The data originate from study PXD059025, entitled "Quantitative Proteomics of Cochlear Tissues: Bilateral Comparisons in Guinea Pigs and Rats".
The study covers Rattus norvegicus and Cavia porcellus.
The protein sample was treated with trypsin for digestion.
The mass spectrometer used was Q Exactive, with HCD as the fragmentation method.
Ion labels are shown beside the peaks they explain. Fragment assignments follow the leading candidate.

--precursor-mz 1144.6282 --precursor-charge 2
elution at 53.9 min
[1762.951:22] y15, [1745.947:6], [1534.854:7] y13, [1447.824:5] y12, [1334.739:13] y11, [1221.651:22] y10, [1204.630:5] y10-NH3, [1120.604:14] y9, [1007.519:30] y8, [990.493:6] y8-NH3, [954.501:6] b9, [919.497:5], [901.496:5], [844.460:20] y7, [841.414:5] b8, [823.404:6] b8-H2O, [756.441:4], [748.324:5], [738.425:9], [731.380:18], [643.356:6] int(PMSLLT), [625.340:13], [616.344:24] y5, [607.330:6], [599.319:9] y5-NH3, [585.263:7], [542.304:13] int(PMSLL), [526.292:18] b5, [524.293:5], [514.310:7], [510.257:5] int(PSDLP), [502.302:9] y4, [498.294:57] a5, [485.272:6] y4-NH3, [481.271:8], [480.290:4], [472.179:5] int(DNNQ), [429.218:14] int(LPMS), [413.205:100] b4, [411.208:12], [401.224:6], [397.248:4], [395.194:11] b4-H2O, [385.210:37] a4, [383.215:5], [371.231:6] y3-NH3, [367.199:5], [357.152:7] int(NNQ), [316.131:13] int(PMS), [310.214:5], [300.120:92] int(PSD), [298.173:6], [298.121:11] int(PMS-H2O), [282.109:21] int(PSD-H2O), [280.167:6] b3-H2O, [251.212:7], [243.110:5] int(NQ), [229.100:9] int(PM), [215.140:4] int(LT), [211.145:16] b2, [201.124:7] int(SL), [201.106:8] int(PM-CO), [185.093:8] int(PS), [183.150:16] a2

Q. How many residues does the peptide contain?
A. 20 residues in total.

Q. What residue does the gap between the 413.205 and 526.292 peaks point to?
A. Subtraction gives 113.087, which matches the residue mass of leucine or isoleucine (L/I) (113.084).

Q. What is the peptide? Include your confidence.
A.
  LPSDLPMSLLTLYLDNNQIK [high, 99%]